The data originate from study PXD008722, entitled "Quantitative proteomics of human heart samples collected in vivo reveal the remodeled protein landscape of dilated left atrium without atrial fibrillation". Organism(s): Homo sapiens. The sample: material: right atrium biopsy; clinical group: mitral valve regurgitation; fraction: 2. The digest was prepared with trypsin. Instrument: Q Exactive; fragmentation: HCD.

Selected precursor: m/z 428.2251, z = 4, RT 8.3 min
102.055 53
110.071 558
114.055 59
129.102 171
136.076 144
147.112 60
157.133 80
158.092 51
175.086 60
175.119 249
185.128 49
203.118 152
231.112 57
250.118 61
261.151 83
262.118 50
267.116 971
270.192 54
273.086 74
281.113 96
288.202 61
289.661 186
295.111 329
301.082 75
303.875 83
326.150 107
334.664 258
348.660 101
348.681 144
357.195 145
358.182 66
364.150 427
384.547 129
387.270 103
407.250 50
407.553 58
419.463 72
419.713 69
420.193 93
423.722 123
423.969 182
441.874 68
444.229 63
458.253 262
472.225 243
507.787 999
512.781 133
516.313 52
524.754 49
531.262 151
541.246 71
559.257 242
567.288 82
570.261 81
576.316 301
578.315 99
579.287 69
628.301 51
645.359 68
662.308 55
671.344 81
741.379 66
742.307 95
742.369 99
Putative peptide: SRNNSHVNREEVIR
Estimated confidence: 99%
Competing matches: none found
Formula: C68H116N28O24
Theoretical neutral mass: 1708.8717 Da
Precursor error: -0.3 ppm
Share of listed intensity explained: 46%
Source protein: THUMP domain-containing protein 1 (THUMPD1, Q9NXG2)
Location: 202-215
Taxon: Homo sapiens
Precursor neutral mass: 1708.871 Da
Order taken from the database: S1-N3, N8-R9
Identified fragments:
102.055,imm. E
110.071,imm. H
158.092,y1-NH3
175.119,y1
270.192,y2-H2O
288.202,y2
348.660,b6^2+
358.182,b3
384.547,y9^3+
387.270,y3
423.722,parent-H2O^4+
423.969,parent-NH3^4+
441.874,b11^3+
444.229,a4
458.253,y7^2+
472.225,b4
507.787,y8^2+
516.313,y4
524.754,b9-NH3^2+
531.262,a5
541.246,b5-H2O
559.257,b5
576.316,y9^2+
645.359,y5
662.308,b11^2+